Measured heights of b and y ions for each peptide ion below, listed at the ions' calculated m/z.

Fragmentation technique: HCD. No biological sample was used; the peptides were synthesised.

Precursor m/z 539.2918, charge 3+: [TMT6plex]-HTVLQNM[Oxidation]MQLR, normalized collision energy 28
  175.119=180 y1+
  184.118=20 b1++
  234.642=180 b2++
  284.176=430 b3++
  288.203=150 y2+
  340.718=270 b4++
  347.672=30 y5++
  367.229=210 b1+
  404.694=70 y6++
  404.748=300 b5++
  416.262=210 y3+
  461.769=250 b6++
  468.277=500 b2+
  468.723=60 y7++
  525.265=80 y8++
  535.287=160 b7++
  547.302=380 y4+
  567.345=999 b3+
  600.807=20 b8++
  664.836=20 b9++
  680.429=480 b4+
  721.378=20 b10++
  808.380=410 y6+
  936.439=180 y7+
  1049.523=60 y8+

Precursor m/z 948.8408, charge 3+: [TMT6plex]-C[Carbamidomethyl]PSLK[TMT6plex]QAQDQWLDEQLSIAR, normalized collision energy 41
  175.119=572 y1+
  246.156=156 y2+
  359.240=52 y3+
  390.201=999 b1+
  446.272=187 y4+
  522.817=177 b5++
  559.356=104 y5+
  574.286=219 b3+
  586.847=291 b6++
  622.365=177 b7++
  686.395=166 b8++
  687.415=354 y6+
  743.908=552 b9++
  807.937=364 b10++
  816.457=884 y7+
  900.977=94 b11++
  931.484=229 y8+
  1015.032=83 b13++
  1044.568=219 y9+
  1079.554=52 b14++
  1172.686=31 b6+
  1228.161=52 y19++
  1230.648=94 y10+
  1358.706=146 y11+
  1473.733=73 y12+
  1672.829=42 y14+

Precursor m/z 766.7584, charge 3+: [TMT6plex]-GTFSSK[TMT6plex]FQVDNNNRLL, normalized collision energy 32
  533.818=166 b6++
  607.353=166 b7++
  671.382=333 b8++
  720.916=222 b9++
  743.416=611 y6+
  778.430=999 b10++
  835.451=55 b11++
  858.443=111 y7+
  892.473=55 b12++
  949.494=55 b13++
  957.511=111 y8+
  1085.570=55 y9+

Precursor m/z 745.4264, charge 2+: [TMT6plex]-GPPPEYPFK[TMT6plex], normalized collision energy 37
  287.192=859 b1+
  376.276=350 y1+
  384.244=370 b2+
  392.234=30 y4++
  481.297=60 b3+
  505.281=80 y6++
  523.344=70 y2+
  553.808=619 y7++
  602.334=310 y8++
  620.397=999 y3+
  707.393=340 b5+
  783.460=360 y4+
  870.456=310 b6+
  912.503=60 y5+
  967.509=20 b7+
  1009.556=350 y6+
  1106.608=340 y7+
  1114.577=40 b8+
  1203.661=230 y8+

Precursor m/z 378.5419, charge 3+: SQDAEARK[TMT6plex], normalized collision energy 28
  216.098=90 b2+
  266.692=20 y2++
  302.211=310 y3++
  331.125=10 b3+
  366.732=70 y4++
  376.276=120 y1+
  402.250=420 y5++
  459.764=999 y6++
  523.793=80 y7++

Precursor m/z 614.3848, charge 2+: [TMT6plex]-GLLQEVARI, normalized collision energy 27
  287.192=100 b1+
  288.203=60 y2+
  400.276=240 b2+
  458.309=509 y4+
  513.360=230 b3+
  548.837=999 b8++
  587.351=110 y5+
  641.418=220 b4+
  715.410=120 y6+
  770.461=649 b5+
  828.494=120 y7+
  869.529=160 b6+
  940.567=100 b7+
  941.578=100 y8+